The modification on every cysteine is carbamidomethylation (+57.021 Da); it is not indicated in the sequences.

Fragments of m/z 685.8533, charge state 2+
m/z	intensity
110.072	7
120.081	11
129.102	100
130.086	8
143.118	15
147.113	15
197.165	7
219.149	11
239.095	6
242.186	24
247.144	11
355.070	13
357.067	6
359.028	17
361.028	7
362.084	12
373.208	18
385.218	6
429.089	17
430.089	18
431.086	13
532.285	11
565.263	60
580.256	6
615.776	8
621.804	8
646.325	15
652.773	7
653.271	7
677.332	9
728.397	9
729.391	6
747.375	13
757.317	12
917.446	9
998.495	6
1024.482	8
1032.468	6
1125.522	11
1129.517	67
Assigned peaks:
| m/z | ion |
|---|---|
| 129.10 | y1-H2O |
| 130.09 | y1-NH3 |
| 147.11 | y1 |
| 242.19 | b2 |
| 373.21 | y3 |
| 565.26 | y10^2 |
| 621.80 | y11^2 |
| 917.45 | y8 |
| 998.50 | b9 |
| 1032.47 | y9 |
| 1129.52 | y10 |
Proposed peptides:
* KLPDGMDQLPEK (99%)
Modifications: none | Theoretical neutral mass: 1369.6912 Da | Mass error: +0.7 ppm

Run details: The sample is from Homo sapiens. Sample details: strain: U2OS; treatment: hydroxyurea; time: 2 h; extract: His10-SUMO-2 conjugate purification (denaturing). Protease: trypsin. Which fragmentation method? HCD.